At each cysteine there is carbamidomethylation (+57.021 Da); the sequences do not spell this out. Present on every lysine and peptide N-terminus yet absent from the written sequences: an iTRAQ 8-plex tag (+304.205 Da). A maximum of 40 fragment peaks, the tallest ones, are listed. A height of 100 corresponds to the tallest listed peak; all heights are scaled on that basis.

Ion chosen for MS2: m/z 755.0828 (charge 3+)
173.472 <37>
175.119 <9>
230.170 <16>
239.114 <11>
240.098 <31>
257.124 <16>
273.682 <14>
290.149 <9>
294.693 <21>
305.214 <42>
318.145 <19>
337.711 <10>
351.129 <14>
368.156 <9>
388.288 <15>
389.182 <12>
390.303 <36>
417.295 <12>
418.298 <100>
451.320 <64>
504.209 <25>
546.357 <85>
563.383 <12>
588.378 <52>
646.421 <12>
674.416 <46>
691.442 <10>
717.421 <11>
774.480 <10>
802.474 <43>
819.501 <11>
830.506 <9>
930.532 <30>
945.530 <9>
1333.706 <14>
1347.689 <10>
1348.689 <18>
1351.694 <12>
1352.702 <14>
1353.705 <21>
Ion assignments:
- 451.320: y1
- 588.378: y2
- 294.693: y2²⁺
- 717.421: y3
- 830.506: y4
- 945.530: y5
- 1333.706: y9
- 418.298: b1
- 546.357: b2
- 674.416: b3
- 802.474: b4
- 930.532: b5
- 390.303: a1
- 646.421: a3
- 774.480: a4
- 257.124: int QQ
- 318.145: int PGY
- 389.182: int PGYA
- 504.209: int PGYAD
- 305.214: intact tag
Sequence: IQQQQPGYADLEHK
P(correct): 99%
Alternative assignments: n/a
PTMs: only the fixed ones; Chemical formula: C86[13C]14H159N27[15N]2O30; Calculated monoisotopic mass: 2262.2218 Da; Mass error: +2.1 ppm; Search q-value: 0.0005; Organism: Saccharomyces cerevisiae; Precursor neutral mass: 2262.227 Da; Stretches of unproven order: P6-A9

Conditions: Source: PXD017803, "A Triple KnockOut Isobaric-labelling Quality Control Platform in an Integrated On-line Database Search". The sample originates from Saccharomyces cerevisiae. The protease used was trypsin. Ion dissociation was performed by HCD.